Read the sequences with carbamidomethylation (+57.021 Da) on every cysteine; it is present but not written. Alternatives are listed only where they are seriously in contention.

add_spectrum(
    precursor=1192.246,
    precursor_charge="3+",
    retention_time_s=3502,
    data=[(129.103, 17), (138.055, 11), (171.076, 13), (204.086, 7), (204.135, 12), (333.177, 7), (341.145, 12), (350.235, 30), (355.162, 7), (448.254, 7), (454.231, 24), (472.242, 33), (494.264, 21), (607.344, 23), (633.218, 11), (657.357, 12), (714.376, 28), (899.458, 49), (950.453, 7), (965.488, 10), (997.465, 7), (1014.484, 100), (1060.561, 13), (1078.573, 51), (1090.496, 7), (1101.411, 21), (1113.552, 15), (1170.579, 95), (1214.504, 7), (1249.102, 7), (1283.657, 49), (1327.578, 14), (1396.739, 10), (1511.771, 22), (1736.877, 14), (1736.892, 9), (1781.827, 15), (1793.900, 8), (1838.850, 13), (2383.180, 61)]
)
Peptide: EDKVPGPLEIPSGM(ox)EDAGPGADIIGVN(deam)GQGPNLEGK
Estimated probability: 65%
Alternatives: EDKVPGPLEIP(ox)SGMEDAGPGADIIGVN(deam)GQGPNLEGK (prob. 25%)
Same sequence; the site is what is uncertain.
Protein: Nestin (NES, P48681) | Protein positions: 1510-1545 | Measured neutral mass: 3573.716 Da
What each peak is for the first candidate:
* 204.135 = y2
* 333.177 = y3
* 657.357 = y6
* 714.376 = y7
* 899.458 = y9
* 1014.484 = y10
* 1113.552 = y11
* 1170.579 = y12
* 1283.657 = y13
* 1396.739 = y14
* 1511.771 = y15
* 1736.877 = y18
* 1793.900 = y19
* 472.242 = b4
* 965.488 = b9
* 1078.573 = b10
* 1781.827 = b17
* 1838.850 = b18
* 129.103 = y1-H2O
* 997.465 = y10-NH3
* 355.162 = b3-H2O
* 454.231 = b4-H2O
* 1060.561 = b10-H2O
* 341.145 = internal DAGP
* 494.264 = internal PGPLE
* 607.344 = internal PGPLEI
* 633.218 = internal PSGM(ox)ED

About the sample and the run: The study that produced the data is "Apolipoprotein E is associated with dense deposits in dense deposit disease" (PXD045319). Source species: Homo sapiens. Digestion enzyme: trypsin.